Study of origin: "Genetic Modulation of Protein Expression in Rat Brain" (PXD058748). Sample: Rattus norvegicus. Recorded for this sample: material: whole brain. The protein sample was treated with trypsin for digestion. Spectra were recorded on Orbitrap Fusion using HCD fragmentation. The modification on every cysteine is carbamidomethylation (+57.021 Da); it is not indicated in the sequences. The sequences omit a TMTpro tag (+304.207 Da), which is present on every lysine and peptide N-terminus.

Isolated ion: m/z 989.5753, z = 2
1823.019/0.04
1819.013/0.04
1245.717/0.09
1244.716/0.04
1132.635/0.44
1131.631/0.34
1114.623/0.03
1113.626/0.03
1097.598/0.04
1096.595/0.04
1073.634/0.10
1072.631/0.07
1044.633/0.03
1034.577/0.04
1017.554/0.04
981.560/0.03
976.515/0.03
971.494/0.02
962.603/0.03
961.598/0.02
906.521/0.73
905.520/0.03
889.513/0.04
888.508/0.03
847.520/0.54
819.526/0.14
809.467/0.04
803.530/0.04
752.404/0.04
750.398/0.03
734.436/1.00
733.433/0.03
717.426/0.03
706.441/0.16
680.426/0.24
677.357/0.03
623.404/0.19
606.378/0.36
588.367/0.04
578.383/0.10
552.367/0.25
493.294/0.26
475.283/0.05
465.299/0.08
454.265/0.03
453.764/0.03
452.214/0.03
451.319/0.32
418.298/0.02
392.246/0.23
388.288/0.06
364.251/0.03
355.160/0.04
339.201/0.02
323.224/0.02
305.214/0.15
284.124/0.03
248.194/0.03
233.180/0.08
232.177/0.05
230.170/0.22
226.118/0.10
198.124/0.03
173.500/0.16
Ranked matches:
  STLQLPQPEGATK (confidence 99%)
Molecular formula: C75[13C]14H150N18[15N]4O27; Calculated mass: 1977.1392 Da; Error: -1.6 ppm; From protein: Regulating synaptic membrane exocytosis protein 3 (Rims3, Q9JIR3); Location: 65-77; Protein's organism: Rattus norvegicus; Order taken from the database: none
Assignments:
| m/z | ion |
|---|---|
| 734.436 | b4 |
| 906.521 | y6 |
| 847.520 | b5 |
| 1132.635 | y8 M+1 |
| 606.378 | b3 |
| 1131.631 | y8 |
| 451.319 | y1 |
| 493.294 | b2 |
| 552.367 | y2 |
| 680.426 | y4 |
| 392.246 | b1 |
| 623.404 | y3 |
| 706.441 | a4 |
| 305.214 | whole tag |
| 819.526 | a5 |
| 578.383 | a3 |
| 226.118 | internal PQ |
| 465.299 | a2 |
| 1072.631 | b7 |
| 475.283 | b2-H2O |
| 355.160 | internal QPE |
| 1017.554 | y7-NH3 |
| 588.367 | b3-H2O |
| 809.467 | y5 |
| 1034.577 | y7 |
| 1244.716 | y9 |
| 1114.623 | y8-H2O M+1 |
| 198.124 | internal PQ-CO |
| 364.251 | a1 |
| 1044.633 | a7 |
| 1113.626 | y8-H2O |
| 454.265 | y6^2 M+1 |
| 452.214 | internal PQPE |
| 453.764 | y6^2 |
| 284.124 | internal PEG |
| 888.508 | y6-H2O |
| 339.201 | internal QLP |